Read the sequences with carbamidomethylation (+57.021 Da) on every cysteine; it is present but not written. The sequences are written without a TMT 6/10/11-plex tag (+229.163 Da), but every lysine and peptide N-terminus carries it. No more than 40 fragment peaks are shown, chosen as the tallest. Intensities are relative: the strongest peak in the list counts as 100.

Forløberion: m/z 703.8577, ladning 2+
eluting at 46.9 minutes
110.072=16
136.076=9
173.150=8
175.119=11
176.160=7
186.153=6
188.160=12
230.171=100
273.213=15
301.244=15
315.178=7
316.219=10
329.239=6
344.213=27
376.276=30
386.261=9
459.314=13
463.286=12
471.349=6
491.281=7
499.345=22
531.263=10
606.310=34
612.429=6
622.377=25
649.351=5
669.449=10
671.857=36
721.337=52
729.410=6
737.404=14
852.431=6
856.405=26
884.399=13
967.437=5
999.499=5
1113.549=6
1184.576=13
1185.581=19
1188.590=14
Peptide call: NFDDYM(ox)K
Probability: 0.99
PTMs: oxidation on M6
Molecular formula: C57[13C]8H97N11[15N]2O19S
Bond coverage: 6 of 6
Measured neutral mass: 1405.701 Da
Order taken from the database: none
Identified fragments: 136.08: immonium Y, 230.17: cleaved tag, 316.22: a1, 344.21: b1, 376.28: y1, 459.31: y2-CH4SO, 463.29: a2, 491.28: b2, 606.31: b3, 622.38: y3-CH4SO, 671.86: precursor-CH4SO²⁺, 721.34: b4, 737.40: y4-CH4SO, 852.43: y5-CH4SO, 856.41: a5, 884.40: b5, 967.44: b6-CH4SO, 999.50: y6-CH4SO

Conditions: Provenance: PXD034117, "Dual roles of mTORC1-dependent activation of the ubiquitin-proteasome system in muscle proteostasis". Organism: Mus musculus. Sample details: material: skeletal muscle. Protease for the digest: trypsin. Instrument used: Q Exactive HF.